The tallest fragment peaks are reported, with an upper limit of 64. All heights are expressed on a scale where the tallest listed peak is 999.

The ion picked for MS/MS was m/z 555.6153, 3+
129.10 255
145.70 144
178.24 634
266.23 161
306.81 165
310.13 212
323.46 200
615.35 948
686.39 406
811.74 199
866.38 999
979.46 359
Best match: KYQEEMGIAPDQKK
Assignment confidence: 0.60
Alternatives: something else (confidence 0.40)
Matched peaks:
129.10 255 y1-H2O
145.70 144 n/a
178.24 634 n/a
266.23 161 n/a
306.81 165 n/a
310.13 212 n/a
323.46 200 n/a
615.35 948 y5
686.39 406 y6
811.74 199 n/a
866.38 999 b7
979.46 359 b8

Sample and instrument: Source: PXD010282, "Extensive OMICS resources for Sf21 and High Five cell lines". The study covers Spodoptera frugiperda and Trichoplusia ni. Sample details: strain: High Five; material: cells; extract: tryptic peptides, high pH reversed-phase prefractionated; method: MaxQuant Andromeda peak list, HCD FTMS. Protease: trypsin. Fragment peaks have been charge-reduced to 1+ wherever their charge could be determined.